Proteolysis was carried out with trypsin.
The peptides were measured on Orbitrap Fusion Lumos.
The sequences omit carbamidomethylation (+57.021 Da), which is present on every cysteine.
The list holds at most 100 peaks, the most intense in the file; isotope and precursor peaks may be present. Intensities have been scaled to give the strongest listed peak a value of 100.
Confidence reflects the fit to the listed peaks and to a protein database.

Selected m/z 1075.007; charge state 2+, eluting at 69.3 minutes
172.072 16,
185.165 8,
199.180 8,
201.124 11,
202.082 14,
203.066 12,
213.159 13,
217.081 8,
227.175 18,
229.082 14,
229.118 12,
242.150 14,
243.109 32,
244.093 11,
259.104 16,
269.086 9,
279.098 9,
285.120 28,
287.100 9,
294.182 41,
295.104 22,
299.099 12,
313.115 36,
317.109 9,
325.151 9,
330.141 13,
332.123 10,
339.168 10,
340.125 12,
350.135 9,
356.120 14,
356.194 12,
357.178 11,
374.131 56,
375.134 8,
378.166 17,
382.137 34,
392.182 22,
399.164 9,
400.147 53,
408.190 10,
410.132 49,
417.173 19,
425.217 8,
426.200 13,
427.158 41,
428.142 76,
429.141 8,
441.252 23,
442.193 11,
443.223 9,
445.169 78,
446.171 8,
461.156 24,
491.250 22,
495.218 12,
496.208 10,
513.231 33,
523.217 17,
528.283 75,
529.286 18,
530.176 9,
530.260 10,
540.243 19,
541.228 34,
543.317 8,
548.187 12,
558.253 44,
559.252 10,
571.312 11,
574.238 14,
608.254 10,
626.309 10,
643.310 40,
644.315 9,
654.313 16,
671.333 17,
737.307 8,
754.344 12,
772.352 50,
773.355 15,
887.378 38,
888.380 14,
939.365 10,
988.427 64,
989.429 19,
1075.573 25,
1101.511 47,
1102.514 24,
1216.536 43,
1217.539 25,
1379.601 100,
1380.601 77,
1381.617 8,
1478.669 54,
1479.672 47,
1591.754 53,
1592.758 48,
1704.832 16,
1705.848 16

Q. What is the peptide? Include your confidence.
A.
1. DSNGAILVYDITDEDSFFK (0.99)

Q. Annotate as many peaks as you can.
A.
internal NG: 172.072
internal LV-CO: 185.165
internal IL-CO: 199.180
internal DI-CO: 201.124
internal SN: 202.082
b2: 203.066
internal LV: 213.159
internal TD: 217.081
internal IL: 227.175
internal DI: 229.118
internal GAI: 242.150
internal NGA: 243.109
internal SNG: 259.104
internal YD: 279.098
y2: 294.182
b3-H2O: 299.099
b3: 317.109
internal SNGA: 330.141
internal DSF-H2O: 332.123
internal DSF: 350.135
b4-H2O: 356.120
internal NGAI: 356.194
b4: 374.131
b4 13C: 375.134
internal VYD: 378.166
internal YDI: 392.182
a5: 417.173
b5-H2O: 427.158
b5-NH3: 428.142
y3: 441.252
b5: 445.169
b5 13C: 446.171
internal LVYD: 491.250
y4: 528.283
y4 13C: 529.286
a6: 530.260
b6-H2O: 540.243
b6-NH3: 541.228
b6: 558.253
b6 13C: 559.252
y5: 643.310
y5 13C: 644.315
b7-NH3: 654.313
b7: 671.333
y6-H2O: 754.344
y6: 772.352
y6 13C: 773.355
y7: 887.378
y7 13C: 888.380
y8: 988.427
y8 13C: 989.429
y9: 1101.511
y9 13C: 1102.514
y10: 1216.536
y10 13C: 1217.539
y11: 1379.601
y11 13C: 1380.601
y11 13C2: 1381.617
y12: 1478.669
y12 13C: 1479.672
y13: 1591.754
y13 13C: 1592.758
y14: 1704.832
y14 13C: 1705.848